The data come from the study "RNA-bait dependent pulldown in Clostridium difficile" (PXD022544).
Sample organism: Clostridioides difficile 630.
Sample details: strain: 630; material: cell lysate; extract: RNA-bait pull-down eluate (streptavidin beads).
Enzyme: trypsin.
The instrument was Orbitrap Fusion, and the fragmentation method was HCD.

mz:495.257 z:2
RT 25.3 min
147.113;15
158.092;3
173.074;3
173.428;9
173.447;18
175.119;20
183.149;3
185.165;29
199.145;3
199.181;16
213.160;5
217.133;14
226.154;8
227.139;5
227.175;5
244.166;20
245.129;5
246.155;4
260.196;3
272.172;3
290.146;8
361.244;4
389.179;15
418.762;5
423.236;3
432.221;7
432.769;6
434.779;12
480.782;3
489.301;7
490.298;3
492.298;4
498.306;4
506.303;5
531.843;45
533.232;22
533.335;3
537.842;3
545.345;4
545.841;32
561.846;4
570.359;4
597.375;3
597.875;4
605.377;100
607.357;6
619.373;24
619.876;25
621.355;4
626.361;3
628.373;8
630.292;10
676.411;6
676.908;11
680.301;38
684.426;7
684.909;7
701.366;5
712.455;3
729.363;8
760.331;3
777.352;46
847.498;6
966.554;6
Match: VIPFNEDR (confidence 0.98)
Calculated mass: 988.4978 Da; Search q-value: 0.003; Protein: Anaerobic ribonucleoside triphosphate reductase (nrdD, Q18CJ6); Residues: 12-19; Neutral mass: 988.499 Da
Annotation:
- 175.119: y1
- 290.146: y2
- 533.232: y4
- 680.301: y5
- 777.352: y6
- 389.179: y6++
- 213.160: b2
- 158.092: y1-NH3
- 760.331: y6-NH3
- 185.165: a2